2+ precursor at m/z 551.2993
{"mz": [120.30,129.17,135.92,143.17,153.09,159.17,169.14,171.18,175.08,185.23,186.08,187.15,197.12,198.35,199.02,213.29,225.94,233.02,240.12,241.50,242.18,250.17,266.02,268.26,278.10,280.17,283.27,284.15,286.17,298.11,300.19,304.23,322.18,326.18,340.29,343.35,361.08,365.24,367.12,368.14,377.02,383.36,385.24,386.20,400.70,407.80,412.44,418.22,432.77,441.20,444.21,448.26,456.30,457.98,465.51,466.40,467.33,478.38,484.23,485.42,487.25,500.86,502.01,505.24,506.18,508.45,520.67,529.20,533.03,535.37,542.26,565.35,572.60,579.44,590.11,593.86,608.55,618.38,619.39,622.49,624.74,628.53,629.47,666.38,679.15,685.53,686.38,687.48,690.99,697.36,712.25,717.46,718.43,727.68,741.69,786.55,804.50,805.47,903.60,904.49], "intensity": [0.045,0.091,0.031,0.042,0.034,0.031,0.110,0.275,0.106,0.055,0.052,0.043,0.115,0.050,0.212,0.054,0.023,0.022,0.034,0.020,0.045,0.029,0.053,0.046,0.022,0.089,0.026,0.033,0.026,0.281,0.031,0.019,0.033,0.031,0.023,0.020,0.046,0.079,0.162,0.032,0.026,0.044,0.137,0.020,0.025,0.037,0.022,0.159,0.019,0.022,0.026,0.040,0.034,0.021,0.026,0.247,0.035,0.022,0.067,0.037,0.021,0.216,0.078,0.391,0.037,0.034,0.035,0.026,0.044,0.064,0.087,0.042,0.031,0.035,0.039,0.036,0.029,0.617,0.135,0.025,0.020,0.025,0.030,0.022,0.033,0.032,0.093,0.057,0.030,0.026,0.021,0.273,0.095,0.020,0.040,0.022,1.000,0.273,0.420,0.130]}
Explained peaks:
175.08 y1
304.23 y2
418.22 y4
505.24 y5
618.38 y6
717.46 y7
804.50 y8
903.60 y9
500.86 y10²⁺
199.02 b2
298.11 b3
385.24 b4
484.23 b5
286.17 y2-H2O
487.25 y5-H2O
280.17 b3-H2O
367.12 b4-H2O
579.44 b6-H2O
666.38 b7-H2O
171.18 a2
542.26 precursor-H2O²⁺
368.14 b4-H2O iso1
386.20 b4 iso1
506.18 y5 iso1
619.39 y6 iso1
718.43 y7 iso1
805.47 y8 iso1
904.49 y9 iso1
ID: TPVSVLSGGER [almost certain, 99%]
Modified residues: none
Precursor mass error: +1.3 ppm
Share of listed intensity explained: 64%
Measured neutral mass: 1100.584 Da
Stretches of unproven order: none

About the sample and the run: Species: Methylorubrum extorquens PA1. Conditions of this sample: strain: PA1; material: bacterial cells. The digestion used trypsin. Mass spectrometer Orbitrap Fusion, fragmentation HCD. Fragment tolerance: 0.5 m/z.